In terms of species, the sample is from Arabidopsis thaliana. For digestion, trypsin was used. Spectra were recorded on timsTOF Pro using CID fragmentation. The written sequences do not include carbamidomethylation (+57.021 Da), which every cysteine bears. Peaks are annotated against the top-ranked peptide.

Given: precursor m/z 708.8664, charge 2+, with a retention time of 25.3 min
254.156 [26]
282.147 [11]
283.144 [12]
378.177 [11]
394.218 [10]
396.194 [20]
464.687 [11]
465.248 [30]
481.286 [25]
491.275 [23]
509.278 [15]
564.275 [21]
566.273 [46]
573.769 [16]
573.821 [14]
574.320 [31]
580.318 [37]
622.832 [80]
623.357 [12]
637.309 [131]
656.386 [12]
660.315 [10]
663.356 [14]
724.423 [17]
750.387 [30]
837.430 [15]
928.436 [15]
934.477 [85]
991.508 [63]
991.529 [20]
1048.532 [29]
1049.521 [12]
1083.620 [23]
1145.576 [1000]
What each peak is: y5 (566.273), y6 (637.309), y7 (750.387), y8 (837.430), y9 (934.477), y10 (991.508), y11 (1048.532), y12 (1145.576), y13²⁺ (622.832), b7 (580.318), y12-H2O²⁺ (564.275), b3-H2O (254.156), b6-H2O (465.248), internal PGGPS (396.194), internal PGGPSI (509.278)
Call: ATVPGGPSIACSTAK
Estimated confidence: 0.90
Alternative assignments: none
PTMs: only the fixed ones
Elemental formula: C59H101N17O21S
Monoisotopic mass: 1415.7079 Da
Intensity explained: 85%
Cleavages seen: 9 of 14
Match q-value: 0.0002
Measured neutral mass: 1415.718 Da
Residues the ladder does not order: A1-T2, C11-K15